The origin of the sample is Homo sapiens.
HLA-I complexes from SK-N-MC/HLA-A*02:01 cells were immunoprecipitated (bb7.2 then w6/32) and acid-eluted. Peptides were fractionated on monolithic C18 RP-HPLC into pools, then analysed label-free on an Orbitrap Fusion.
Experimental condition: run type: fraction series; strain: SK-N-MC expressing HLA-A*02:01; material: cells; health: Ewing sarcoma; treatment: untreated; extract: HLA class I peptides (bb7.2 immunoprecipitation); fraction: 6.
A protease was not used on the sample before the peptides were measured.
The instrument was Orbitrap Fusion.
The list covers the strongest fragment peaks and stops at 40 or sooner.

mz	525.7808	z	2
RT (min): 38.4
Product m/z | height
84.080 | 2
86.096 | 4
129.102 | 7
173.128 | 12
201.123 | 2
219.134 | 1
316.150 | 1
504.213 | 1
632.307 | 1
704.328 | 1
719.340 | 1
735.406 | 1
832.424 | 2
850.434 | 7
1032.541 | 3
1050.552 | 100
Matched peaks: 219.134 (y2); 735.406 (y6); 850.434 (y7); 201.123 (b2); 316.150 (b3); 704.328 (b6); 832.424 (b7); 173.128 (a2); 1050.552 (prec); 504.213 (DEKM internal); 84.080 (K-NH3 immonium); 86.096 (L/I immonium)
Proposed peptide: SLDEKMKSL
Assignment confidence: tentative
Runners-up: LSDASVMKLS (doubtful)
The evidence is split between these peptides.